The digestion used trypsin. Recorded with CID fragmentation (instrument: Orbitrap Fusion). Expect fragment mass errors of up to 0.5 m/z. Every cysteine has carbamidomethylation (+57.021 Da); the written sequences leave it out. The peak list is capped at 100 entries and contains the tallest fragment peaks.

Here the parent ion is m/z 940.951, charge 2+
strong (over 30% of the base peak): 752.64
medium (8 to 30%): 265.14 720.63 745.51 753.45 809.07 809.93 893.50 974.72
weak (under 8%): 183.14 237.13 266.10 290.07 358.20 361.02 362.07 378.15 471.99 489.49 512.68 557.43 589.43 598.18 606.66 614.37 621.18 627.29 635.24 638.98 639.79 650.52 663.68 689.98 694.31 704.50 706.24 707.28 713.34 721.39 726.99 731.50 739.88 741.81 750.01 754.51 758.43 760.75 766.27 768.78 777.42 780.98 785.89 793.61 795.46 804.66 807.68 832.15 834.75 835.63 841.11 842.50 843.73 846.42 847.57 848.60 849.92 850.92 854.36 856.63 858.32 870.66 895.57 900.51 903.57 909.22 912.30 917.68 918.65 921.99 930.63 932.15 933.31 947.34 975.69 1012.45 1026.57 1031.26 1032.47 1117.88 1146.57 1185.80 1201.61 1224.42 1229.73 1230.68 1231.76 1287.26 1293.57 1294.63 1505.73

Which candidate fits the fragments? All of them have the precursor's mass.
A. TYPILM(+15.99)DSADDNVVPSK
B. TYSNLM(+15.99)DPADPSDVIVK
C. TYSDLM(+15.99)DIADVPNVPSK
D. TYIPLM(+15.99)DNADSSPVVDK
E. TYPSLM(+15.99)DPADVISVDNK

It's D: TYIPLM(+15.99)DNADSSPVVDK.

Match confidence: 99%
Fragment assignments:
237.13 → a2
265.14 → b2
378.15 → b3
557.43 → y5
713.34 → y7-H2O
731.50 → y7
752.64 → y14++
809.07 → y15++
846.42 → y8
900.51 → y9-NH3
932.15 → prec-H2O++
1146.57 → y11
1293.57 → y12
1294.63 → y12 iso1